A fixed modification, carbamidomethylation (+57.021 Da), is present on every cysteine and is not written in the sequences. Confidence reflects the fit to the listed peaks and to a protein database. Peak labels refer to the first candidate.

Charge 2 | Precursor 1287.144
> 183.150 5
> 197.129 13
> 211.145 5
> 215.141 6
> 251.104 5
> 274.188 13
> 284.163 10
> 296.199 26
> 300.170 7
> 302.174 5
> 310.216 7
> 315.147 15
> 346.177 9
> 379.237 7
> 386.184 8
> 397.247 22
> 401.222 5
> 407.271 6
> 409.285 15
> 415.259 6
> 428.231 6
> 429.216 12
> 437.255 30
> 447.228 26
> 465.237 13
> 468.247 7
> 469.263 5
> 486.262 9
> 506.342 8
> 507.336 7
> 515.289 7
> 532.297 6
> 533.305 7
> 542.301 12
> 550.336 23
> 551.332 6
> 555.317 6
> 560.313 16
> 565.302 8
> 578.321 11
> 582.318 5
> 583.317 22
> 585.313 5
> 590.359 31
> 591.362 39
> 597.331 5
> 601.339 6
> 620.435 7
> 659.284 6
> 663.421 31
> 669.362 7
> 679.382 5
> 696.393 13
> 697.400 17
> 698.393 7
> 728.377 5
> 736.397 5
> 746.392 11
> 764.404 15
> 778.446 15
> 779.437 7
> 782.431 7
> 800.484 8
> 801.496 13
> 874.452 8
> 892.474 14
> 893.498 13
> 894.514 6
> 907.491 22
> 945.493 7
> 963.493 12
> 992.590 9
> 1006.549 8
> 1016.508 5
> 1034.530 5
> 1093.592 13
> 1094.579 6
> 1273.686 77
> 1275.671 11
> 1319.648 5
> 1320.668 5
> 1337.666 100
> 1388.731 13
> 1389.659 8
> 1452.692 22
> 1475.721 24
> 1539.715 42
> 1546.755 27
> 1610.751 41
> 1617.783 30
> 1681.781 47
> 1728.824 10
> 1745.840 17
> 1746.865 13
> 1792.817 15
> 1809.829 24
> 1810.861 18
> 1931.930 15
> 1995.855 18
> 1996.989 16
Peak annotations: {"LT-H2O internal": 197.129, "LT internal": 215.141, "b2": 251.104, "y2": 274.188, "SLT-H2O internal": 284.163, "LW internal": 300.170, "SLT internal": 302.174, "WQ internal": 315.147, "b3-H2O": 346.177, "WQA internal": 386.184, "TLW internal": 401.222, "SLTL internal": 415.259, "LWQ internal": 428.231, "y3": 437.255, "b4-H2O": 447.228, "b4": 465.237, "y4-NH3": 533.305, "y4": 550.336, "b5-H2O": 560.313, "b5": 578.321, "y5": 663.421, "b6-H2O": 746.392, "b6": 764.404, "y6": 778.446, "b7-H2O": 874.452, "b7": 892.474, "y7": 907.491, "b8-H2O": 945.493, "b8": 963.493, "y8": 1006.549, "b9-H2O": 1016.508, "b9": 1034.530, "y9": 1093.592, "y11-CH4SO": 1273.686, "y11-H2O": 1319.648, "y11-NH3": 1320.668, "y11": 1337.666, "y12": 1452.692, "y13": 1539.715, "y14": 1610.751, "y15": 1681.781, "y16-NH3": 1792.817}
Ranked matches:
  YSLTLWQAASDPM(ox)SVEDLLYVR [99%]
Chemical formula: C116H177N27O37S
Measured neutral mass: 2572.273 Da

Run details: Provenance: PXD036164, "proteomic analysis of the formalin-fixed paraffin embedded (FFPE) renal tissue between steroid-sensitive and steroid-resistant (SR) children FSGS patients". Species: Homo sapiens. Conditions of this sample: material: kidney biopsy, formalin-fixed paraffin-embedded; clinical group: focal segmental glomerulosclerosis (children). Peptides were generated by digestion with trypsin. The instrument was Q Exactive HF, and the fragmentation method was HCD.